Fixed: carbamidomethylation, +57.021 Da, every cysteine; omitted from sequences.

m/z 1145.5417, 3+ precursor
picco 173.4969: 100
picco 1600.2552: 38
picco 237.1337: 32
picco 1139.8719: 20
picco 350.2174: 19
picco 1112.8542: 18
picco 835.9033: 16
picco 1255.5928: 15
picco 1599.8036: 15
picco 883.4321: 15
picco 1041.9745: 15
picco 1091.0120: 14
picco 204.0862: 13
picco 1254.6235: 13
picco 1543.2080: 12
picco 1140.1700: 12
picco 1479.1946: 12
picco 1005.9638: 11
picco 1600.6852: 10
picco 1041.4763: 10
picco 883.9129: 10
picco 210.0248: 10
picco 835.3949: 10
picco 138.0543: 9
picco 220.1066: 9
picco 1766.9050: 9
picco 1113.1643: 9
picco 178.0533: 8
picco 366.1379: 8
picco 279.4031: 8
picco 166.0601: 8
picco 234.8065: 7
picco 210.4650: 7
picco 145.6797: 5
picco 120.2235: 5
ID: VHLEESNLSYREPDPEDAVGGSGEAEEHLIR
Chance of being right: 0.60
Peak assignments: b2 = 237.1337, b3 = 350.2174, b14^2 = 835.3949, b14^2 13C = 835.9033, y17^2 = 883.4321, b15^2 = 883.9129, b17^2 = 1005.9638, b18^2 = 1041.4763, b18^2 13C = 1041.9745, b19^2 = 1091.0120, precursor-NH3^3 = 1139.8719, y12 = 1254.6235, y28^2 = 1543.2080

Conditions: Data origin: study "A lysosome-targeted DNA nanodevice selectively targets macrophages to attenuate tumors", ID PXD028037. Organism(s): Mus musculus. The protease used was trypsin. Measured on Orbitrap Fusion Lumos (HCD).